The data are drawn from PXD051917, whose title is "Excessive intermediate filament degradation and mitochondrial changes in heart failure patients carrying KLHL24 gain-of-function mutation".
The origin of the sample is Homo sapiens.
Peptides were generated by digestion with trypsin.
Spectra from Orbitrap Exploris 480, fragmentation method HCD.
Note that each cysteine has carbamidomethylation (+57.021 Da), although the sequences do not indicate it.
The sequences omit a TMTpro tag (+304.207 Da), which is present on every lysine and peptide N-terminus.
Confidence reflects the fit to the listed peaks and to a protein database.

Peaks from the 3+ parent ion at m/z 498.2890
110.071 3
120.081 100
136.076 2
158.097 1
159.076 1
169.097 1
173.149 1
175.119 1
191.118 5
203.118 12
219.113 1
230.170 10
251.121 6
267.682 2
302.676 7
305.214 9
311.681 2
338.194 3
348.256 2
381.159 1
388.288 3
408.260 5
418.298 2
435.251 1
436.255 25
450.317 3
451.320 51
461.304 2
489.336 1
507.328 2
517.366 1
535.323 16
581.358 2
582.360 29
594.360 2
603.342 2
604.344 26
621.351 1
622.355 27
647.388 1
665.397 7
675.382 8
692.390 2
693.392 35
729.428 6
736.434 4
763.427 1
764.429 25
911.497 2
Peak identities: 120.081: imm F, 451.320: y1, 693.392: b4, 582.360: y2, 622.355: b3, 604.344: b3-H2O, 436.255: b1, 764.429: b5, 535.323: b2, 305.214: intact tag, 675.382: b4-H2O, 665.397: a4, 729.428: y3, 191.118: internal AF-CO, 408.260: a1, 736.434: a5, 507.328: a2, 594.360: a3, 911.497: b6, 219.113: internal AF, 159.076: internal SA
Suggested sequence: MVSAAFMK 99%
Calculated monoisotopic mass: 1491.8439 Da; Mass error: +0.9 ppm; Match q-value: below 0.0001; Source protein: DNA replication licensing factor MCM3 (MCM3, P25205); Taxon: Homo sapiens; Residues whose order the peaks leave open: none